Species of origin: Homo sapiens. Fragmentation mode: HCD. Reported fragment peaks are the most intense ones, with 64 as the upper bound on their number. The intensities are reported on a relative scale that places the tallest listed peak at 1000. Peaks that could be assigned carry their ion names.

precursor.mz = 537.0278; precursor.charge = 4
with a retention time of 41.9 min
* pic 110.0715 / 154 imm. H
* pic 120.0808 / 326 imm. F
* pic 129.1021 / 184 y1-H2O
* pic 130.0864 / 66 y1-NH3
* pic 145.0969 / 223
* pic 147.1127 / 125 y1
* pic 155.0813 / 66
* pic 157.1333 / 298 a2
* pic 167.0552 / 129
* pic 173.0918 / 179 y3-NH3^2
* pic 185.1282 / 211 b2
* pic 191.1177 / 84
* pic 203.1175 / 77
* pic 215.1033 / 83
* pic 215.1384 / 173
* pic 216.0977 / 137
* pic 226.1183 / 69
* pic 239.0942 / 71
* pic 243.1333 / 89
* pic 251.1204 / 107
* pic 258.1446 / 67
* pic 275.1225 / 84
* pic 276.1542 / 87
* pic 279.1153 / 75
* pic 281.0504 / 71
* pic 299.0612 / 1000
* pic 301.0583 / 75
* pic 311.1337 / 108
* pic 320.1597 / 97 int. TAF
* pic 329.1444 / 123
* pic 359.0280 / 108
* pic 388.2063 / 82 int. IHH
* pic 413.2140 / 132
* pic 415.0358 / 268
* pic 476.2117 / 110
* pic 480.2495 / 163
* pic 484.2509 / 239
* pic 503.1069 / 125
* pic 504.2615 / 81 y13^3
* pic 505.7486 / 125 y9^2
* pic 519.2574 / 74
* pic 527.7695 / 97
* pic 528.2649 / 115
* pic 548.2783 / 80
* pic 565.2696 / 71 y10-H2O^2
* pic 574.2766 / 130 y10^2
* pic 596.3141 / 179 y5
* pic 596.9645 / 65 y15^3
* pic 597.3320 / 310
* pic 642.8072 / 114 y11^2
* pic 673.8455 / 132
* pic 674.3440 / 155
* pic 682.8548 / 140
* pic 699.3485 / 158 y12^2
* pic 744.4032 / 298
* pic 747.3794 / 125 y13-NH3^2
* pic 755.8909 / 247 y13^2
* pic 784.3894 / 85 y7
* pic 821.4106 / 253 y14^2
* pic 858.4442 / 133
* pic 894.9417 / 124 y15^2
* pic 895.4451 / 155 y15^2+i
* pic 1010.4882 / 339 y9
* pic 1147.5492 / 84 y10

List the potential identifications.
LATAFMIIHHPESTPHQSK 0.99

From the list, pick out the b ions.
b2.

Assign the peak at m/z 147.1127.
The ion y1 gives the peak at m/z 147.1127; it corresponds to the last residue (K), charge 1+.

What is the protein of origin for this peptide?
Beta-taxilin (TXLNB, Q8N3L3), residues 503 to 521.

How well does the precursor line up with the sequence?
The expected m/z is 537.0282, making the error -0.7 ppm.